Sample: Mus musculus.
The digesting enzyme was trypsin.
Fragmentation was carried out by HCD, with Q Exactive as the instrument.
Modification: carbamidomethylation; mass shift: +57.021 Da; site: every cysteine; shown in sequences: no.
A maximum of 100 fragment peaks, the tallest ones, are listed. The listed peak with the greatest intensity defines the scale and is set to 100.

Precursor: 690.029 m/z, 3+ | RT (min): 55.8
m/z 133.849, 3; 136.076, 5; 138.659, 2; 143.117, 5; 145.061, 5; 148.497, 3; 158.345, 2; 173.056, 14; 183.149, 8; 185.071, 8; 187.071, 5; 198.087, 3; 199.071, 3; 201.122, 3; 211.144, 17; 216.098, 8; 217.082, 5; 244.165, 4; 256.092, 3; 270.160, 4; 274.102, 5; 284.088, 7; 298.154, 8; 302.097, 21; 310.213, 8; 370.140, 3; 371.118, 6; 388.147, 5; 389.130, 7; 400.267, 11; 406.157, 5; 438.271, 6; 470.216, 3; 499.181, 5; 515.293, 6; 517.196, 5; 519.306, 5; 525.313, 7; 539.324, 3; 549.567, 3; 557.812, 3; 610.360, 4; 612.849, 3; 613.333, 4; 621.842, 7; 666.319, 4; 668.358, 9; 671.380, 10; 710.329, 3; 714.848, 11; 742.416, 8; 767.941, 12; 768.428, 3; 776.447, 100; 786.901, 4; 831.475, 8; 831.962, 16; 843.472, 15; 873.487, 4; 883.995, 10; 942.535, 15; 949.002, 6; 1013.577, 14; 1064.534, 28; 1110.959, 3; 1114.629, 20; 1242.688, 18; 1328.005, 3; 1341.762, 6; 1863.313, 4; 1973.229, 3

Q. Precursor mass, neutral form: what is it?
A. It comes to 2067.065 Da, via (m/z − 1.00728) × 3.

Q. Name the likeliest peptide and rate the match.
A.
- N[+0.9840]GESQPLVQTAVTNIDRPK: firm

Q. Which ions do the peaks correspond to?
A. a_2 (145.061), b_2 (173.056), PL-CO internal (183.149), GE internal (187.071), SQ-H2O internal (198.087), ES-H2O internal (199.071), VT internal (201.122), PL internal (211.144), SQ internal (216.098), ES internal (217.082), y_2 (244.165), a_3 (274.102), b_3-H2O (284.088), b_3 (302.097), PLV internal (310.213), b_4-H2O (371.118), b_4 (389.130), y_3 (400.267), QPLV internal (438.271), b_5-H2O (499.181), y_4 (515.293), b_5 (517.196), y_10(2+) (557.812), y_5-H2O (610.360), y_11-H2O(2+) (612.849), y_11-NH3(2+) (613.333), y_11(2+) (621.842), y_12(2+) (671.380), y_6 (742.416), y_14-NH3(2+) (767.941), y_14(2+) (776.447), y_15-H2O(2+) (831.475), y_15-NH3(2+) (831.962), y_7 (843.472), y_16(2+) (883.995), y_8 (942.535), y_9 (1013.577), y_10 (1114.629), y_11 (1242.688), y_12 (1341.762)

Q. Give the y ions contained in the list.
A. y2, y3, y4, y6, y7, y8, y9, y10, y11, y12, y14 and y16.

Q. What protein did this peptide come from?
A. Fibronectin (Fn1, P11276), residues 1708 to 1726 (other genes whose proteins hold it: 1).

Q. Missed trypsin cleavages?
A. No missed sites.

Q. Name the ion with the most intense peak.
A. The ion y_14(2+) accounts for m/z 776.447: the last 14 residues (PLVQTAVTNIDRPK), charge 2+.